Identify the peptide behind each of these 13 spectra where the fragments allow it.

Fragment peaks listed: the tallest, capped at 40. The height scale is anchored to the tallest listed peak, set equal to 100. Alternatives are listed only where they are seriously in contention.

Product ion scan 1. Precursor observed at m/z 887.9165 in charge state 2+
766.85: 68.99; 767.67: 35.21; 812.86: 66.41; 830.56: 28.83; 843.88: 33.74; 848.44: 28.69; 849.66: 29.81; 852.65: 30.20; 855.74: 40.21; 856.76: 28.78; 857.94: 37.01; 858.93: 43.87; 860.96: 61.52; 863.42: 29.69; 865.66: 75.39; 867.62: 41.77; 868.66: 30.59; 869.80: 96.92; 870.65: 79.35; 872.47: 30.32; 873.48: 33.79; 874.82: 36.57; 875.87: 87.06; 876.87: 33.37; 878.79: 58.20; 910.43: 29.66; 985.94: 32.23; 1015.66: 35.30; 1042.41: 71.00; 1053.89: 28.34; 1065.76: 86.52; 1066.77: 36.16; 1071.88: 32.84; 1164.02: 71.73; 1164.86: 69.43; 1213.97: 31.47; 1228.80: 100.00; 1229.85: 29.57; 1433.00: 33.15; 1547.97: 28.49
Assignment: NLDGFYSLEEDMLTK
Estimated confidence: 90%
Other contenders: none close
Modifications: none
Error: +3.0 ppm
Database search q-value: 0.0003
What each peak is:
* 848.44 = y7-NH3
* 865.66 = y7
* 910.43 = b8
* 1065.76 = y9
* 1066.77 = y9 iso1
* 1228.80 = y10
* 1229.85 = y10 iso1
* 1433.00 = y12
* 1547.97 = y13

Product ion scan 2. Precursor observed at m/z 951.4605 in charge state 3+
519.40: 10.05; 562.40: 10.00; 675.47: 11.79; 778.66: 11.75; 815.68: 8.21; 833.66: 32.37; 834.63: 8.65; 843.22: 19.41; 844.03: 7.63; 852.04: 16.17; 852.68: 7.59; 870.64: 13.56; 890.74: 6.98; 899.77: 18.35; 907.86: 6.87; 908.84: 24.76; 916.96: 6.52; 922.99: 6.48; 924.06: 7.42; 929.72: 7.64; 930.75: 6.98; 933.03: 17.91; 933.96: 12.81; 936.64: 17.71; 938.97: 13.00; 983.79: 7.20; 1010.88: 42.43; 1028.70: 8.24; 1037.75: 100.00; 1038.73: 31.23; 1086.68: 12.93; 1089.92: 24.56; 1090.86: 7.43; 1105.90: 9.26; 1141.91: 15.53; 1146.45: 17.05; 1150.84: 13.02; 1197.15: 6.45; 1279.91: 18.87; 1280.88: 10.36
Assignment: FEEGVIGTPQLTDSVELPDTVDFMGR
Estimated confidence: 90%
Other contenders: none close
Modifications: none
Error: +0.4 ppm
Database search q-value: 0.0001
What each peak is:
* 519.40 = y9^2
* 562.40 = b5
* 675.47 = b6
* 778.66 = b15-H2O^2
* 815.68 = b8-H2O
* 833.66 = b8
* 834.63 = b8 iso1
* 843.22 = b16-H2O^2
* 852.04 = b16^2
* 899.77 = b17-H2O^2
* 908.84 = b17^2
* 1010.88 = y18^2
* 1037.75 = y9
* 1038.73 = y9 iso1
* 1089.92 = y20^2
* 1105.90 = b21-H2O^2
* 1146.45 = y21^2
* 1150.84 = y10
* 1279.91 = y11
* 1280.88 = y11 iso1

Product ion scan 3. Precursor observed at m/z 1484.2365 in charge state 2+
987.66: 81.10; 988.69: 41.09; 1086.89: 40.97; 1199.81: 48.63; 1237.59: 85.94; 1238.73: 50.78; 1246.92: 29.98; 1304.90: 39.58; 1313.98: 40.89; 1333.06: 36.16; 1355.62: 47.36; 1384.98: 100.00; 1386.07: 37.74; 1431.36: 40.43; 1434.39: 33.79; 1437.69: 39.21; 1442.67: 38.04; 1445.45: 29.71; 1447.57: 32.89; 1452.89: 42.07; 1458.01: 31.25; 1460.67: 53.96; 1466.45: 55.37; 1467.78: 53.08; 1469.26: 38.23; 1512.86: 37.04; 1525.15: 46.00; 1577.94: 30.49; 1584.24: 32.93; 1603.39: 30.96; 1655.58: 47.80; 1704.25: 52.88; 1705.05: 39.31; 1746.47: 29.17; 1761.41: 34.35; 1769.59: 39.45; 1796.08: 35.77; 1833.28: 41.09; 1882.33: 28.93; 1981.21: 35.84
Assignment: AGFYDIGIGAGLESMTANLVAWEGSVNPK
Estimated confidence: 90%
Other contenders: none close
Modifications: none
Error: +3.4 ppm
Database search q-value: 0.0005
What each peak is:
* 987.66 = y9
* 988.69 = y9 iso1
* 1086.89 = y10
* 1199.81 = y11
* 1246.92 = b13-H2O
* 1313.98 = y12
* 1384.98 = y13
* 1386.07 = y13 iso1
* 1704.25 = y16
* 1833.28 = y17
* 1882.33 = b19
* 1981.21 = b20

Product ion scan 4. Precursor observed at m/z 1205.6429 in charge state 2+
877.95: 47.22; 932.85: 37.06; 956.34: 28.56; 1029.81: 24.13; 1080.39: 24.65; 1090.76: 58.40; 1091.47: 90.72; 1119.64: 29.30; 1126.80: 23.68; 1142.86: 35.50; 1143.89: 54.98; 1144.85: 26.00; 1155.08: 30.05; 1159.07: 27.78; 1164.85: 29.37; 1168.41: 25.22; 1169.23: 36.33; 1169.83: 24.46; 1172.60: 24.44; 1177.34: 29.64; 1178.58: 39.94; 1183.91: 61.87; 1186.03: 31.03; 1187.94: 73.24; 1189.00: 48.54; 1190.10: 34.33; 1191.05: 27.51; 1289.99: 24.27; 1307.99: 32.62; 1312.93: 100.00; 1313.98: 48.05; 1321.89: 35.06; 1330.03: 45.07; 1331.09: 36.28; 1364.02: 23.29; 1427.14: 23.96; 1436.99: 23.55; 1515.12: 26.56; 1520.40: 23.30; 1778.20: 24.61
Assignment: IDILVSNAASNPSVDTLVEIPDK
Estimated confidence: 60%
Other contenders: another sequence or form [40%]
What each peak is:
* 1029.81 = y9
* 1080.39 = b11-H2O
* 1091.47 = y21^2
* 1312.93 = y12
* 1313.98 = y12 iso1

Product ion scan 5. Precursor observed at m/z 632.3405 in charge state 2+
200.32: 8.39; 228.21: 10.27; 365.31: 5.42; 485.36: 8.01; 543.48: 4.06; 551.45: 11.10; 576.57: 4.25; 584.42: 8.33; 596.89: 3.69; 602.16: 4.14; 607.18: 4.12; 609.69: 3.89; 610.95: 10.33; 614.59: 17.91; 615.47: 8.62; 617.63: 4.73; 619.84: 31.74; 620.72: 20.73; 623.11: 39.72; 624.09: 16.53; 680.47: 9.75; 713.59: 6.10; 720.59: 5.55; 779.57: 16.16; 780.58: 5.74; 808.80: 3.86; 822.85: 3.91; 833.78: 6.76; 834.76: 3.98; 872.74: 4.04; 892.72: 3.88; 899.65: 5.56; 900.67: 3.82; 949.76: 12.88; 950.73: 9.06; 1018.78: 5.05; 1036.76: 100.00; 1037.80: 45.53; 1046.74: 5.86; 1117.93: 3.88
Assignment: NISGLVEWFAK
Estimated confidence: 99%
Other contenders: none close
Modifications: none
Error: +0.4 ppm
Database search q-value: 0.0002
What each peak is:
* 200.32 = a2 or y2-H2O
* 228.21 = b2
* 365.31 = y3
* 485.36 = b5
* 551.45 = y4
* 584.42 = b6
* 623.11 = precursor-H2O^2
* 680.47 = y5
* 713.59 = b7
* 779.57 = y6
* 780.58 = y6 iso1
* 892.72 = y7
* 899.65 = b8
* 900.67 = b8 iso1
* 949.76 = y8
* 950.73 = y8 iso1
* 1036.76 = y9
* 1037.80 = y9 iso1
* 1046.74 = b9
* 1117.93 = b10

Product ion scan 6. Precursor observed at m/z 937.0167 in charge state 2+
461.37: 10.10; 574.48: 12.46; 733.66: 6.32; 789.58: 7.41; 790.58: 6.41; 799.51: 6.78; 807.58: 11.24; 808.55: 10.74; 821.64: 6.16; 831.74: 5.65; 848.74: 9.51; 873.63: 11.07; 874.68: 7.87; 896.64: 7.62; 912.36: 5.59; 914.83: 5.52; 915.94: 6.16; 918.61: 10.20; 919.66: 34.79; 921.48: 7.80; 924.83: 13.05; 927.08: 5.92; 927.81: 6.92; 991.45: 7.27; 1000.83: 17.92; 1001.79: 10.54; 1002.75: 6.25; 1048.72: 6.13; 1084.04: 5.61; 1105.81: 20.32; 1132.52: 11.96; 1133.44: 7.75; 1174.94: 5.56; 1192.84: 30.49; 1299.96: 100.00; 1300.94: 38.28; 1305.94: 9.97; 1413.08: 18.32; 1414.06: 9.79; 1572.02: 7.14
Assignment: TM[Oxidation]LVIPELESELELLK
Estimated confidence: 60%
Other contenders: another sequence or form [40%]
What each peak is:
* 461.37 = b4
* 574.48 = b5
* 831.74 = y7
* 896.64 = b8-NH3
* 1299.96 = y11
* 1300.94 = y11 iso1
* 1413.08 = y12
* 1414.06 = y12 iso1

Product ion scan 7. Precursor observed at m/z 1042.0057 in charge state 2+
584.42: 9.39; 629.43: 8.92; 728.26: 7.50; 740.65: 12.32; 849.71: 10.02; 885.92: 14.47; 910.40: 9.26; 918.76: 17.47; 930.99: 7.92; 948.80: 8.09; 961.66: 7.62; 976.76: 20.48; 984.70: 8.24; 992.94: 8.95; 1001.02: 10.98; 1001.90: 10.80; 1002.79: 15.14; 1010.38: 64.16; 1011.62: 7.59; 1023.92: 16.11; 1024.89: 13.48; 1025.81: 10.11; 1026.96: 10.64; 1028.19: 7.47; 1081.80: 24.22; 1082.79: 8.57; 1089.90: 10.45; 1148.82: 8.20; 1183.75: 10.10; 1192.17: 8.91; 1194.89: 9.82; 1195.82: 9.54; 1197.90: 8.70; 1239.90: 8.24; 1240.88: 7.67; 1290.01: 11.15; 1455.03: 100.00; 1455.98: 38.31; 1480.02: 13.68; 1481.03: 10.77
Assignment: VTGEEYDSLIHEFM[Oxidation]VAVK
Estimated confidence: 60%
Other contenders: another sequence or form [40%]
What each peak is:
* 976.76 = y8
* 992.94 = y17^2
* 1089.90 = y9
* 1290.01 = y11

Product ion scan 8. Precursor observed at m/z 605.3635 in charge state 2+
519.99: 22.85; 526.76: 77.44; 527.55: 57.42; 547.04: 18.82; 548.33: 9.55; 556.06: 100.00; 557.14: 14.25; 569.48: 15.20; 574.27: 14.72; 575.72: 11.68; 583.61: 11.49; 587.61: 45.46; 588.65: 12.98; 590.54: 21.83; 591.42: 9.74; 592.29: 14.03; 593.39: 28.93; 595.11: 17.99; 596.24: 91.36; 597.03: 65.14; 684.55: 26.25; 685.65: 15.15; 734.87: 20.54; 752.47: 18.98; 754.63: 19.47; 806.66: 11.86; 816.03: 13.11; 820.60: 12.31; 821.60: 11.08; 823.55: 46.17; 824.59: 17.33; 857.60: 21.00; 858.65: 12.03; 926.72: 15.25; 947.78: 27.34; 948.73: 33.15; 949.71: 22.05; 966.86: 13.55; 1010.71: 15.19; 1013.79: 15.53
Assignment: VPGVTDVGLKPK
Estimated confidence: 90%
Other contenders: none close
Modifications: none
Error: -0.4 ppm
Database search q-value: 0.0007
What each peak is:
* 556.06 = y11^2
* 569.48 = b6
* 596.24 = precursor-H2O^2
* 820.60 = b9-H2O
* 857.60 = y8
* 858.65 = y8 iso1
* 948.73 = b10-H2O
* 966.86 = b10
* 1013.79 = y10

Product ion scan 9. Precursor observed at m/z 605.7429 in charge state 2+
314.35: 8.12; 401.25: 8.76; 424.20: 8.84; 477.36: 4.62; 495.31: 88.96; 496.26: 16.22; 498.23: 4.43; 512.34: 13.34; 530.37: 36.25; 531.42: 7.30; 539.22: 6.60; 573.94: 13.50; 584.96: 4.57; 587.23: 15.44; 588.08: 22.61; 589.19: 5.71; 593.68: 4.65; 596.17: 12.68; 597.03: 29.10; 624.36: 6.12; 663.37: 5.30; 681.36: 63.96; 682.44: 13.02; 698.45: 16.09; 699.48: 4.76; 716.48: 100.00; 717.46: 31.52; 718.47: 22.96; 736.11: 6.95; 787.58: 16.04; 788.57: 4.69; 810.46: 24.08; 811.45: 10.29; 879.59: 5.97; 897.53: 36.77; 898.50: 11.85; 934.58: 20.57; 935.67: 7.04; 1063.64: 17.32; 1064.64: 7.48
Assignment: VDVSEGEAM[Oxidation]EE
Estimated confidence: 99%
Other contenders: none close
Modifications: oxidation on M9
Error: +0.4 ppm
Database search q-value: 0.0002
What each peak is:
* 314.35 = b3
* 401.25 = b4
* 424.20 = y3
* 477.36 = y4-H2O
* 495.31 = y4
* 496.26 = y4 iso1
* 512.34 = b5-H2O
* 530.37 = b5
* 531.42 = b5 iso1
* 597.03 = precursor-H2O^2
* 624.36 = y5
* 663.37 = y6-H2O
* 681.36 = y6
* 682.44 = y6 iso1
* 698.45 = b7-H2O
* 716.48 = b7
* 717.46 = b7 iso1
* 787.58 = b8
* 788.57 = b8 iso1
* 810.46 = y7
* 811.45 = y7 iso1
* 879.59 = y8-H2O
* 897.53 = y8
* 898.50 = y8 iso1
* 934.58 = b9
* 935.67 = b9 iso1
* 1063.64 = b10
* 1064.64 = b10 iso1

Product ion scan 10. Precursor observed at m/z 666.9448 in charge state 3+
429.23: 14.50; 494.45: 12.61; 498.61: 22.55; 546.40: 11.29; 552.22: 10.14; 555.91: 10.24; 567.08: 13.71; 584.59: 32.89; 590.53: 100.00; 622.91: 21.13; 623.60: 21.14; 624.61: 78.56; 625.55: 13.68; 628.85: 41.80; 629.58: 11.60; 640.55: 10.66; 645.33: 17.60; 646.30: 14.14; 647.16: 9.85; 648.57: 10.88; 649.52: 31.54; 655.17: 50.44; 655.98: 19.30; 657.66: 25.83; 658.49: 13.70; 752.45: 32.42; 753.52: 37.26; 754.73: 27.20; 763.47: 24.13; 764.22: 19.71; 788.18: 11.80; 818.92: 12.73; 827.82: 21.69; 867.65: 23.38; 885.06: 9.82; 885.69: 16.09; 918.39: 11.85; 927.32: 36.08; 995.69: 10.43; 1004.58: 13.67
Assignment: DDDKYDHDKDEESPYK
Estimated confidence: 99%
Other contenders: none close
Modifications: none
Error: -0.0 ppm
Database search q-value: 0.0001
What each peak is:
* 494.45 = y4
* 498.61 = y8^2
* 552.22 = y13^3
* 555.91 = y9^2
* 567.08 = b9^2
* 590.53 = y14^3
* 623.60 = y5
* 624.61 = y10^2 or b10^2
* 628.85 = y15^3
* 752.45 = y6 or b6
* 753.52 = b12^2
* 763.47 = y12^2
* 788.18 = b13-H2O^2
* 827.82 = y13^2
* 867.65 = y7
* 885.06 = y14^2
* 927.32 = b15^2
* 995.69 = y8
* 1004.58 = b8

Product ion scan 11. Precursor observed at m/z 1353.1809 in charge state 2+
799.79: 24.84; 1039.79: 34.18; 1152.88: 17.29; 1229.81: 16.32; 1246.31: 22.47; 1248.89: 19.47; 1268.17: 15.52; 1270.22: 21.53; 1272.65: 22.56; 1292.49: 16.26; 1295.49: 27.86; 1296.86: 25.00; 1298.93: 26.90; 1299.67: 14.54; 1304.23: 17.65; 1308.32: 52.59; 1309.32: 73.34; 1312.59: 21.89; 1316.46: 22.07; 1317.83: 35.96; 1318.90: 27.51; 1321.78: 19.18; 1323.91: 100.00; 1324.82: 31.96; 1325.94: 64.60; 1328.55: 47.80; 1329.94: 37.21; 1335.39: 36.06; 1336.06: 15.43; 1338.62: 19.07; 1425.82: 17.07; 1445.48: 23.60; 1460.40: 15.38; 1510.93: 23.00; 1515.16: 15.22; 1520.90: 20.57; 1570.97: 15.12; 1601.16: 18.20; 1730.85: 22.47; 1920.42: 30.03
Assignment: GNPVGTIAANDSVEEVLNYNQVFVR
Estimated confidence: 60%
Other contenders: another sequence or form [40%]
What each peak is:
* 1039.79 = y8

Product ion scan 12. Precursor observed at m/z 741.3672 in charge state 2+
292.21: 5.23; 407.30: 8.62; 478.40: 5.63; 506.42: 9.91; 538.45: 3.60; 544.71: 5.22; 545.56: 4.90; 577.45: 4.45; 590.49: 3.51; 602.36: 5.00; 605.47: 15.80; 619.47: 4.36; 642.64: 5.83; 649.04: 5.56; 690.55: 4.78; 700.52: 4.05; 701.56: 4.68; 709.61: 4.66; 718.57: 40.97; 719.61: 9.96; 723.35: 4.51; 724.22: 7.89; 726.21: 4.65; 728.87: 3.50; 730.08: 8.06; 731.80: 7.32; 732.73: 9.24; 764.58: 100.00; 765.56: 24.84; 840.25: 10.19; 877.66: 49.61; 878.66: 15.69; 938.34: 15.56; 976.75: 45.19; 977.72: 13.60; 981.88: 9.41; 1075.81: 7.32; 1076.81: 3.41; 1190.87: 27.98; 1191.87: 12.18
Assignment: YQDVVIPEAYER
Estimated confidence: 99%
Other contenders: none close
Modifications: none
Error: +0.0 ppm
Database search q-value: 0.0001
What each peak is:
* 292.21 = b2
* 407.30 = b3
* 478.40 = a4
* 506.42 = b4
* 538.45 = y4
* 577.45 = a5
* 605.47 = b5
* 690.55 = a6
* 700.52 = b6-H2O
* 701.56 = b6-NH3
* 718.57 = b6
* 719.61 = b6 iso1
* 732.73 = precursor-H2O^2
* 764.58 = y6
* 765.56 = y6 iso1
* 877.66 = y7
* 878.66 = y7 iso1
* 976.75 = y8
* 977.72 = y8 iso1
* 1075.81 = y9
* 1076.81 = y9 iso1
* 1190.87 = y10
* 1191.87 = y10 iso1

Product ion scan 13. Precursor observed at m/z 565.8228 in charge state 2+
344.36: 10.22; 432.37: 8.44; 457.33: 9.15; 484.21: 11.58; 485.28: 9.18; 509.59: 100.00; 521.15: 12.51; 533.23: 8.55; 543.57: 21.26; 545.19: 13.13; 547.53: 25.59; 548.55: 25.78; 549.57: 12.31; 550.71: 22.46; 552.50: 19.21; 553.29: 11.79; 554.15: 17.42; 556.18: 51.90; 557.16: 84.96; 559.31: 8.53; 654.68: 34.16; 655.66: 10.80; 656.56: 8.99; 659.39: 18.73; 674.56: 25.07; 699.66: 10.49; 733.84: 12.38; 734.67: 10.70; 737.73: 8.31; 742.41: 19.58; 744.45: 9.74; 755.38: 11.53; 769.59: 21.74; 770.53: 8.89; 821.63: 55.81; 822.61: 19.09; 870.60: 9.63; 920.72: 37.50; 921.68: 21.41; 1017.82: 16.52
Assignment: IPVFLEWAR
Estimated confidence: 99%
Other contenders: none close
Modifications: none
Error: +2.3 ppm
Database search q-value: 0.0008
What each peak is:
* 432.37 = y3
* 457.33 = b4
* 509.59 = y8^2
* 552.50 = b5-H2O
* 557.16 = precursor-H2O^2
* 674.56 = y5
* 699.66 = b6
* 821.63 = y6
* 822.61 = y6 iso1
* 920.72 = y7
* 921.68 = y7 iso1
* 1017.82 = y8

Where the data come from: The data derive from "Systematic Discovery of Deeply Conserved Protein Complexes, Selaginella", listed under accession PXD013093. Sample organism: Selaginella moellendorffii. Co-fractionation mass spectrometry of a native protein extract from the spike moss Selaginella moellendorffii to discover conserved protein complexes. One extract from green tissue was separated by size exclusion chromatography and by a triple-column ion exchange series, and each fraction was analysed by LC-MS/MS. Cleavage enzyme: trypsin. Data acquired on Orbitrap Fusion Lumos. Fragment m/z values are accurate only to about 0.5.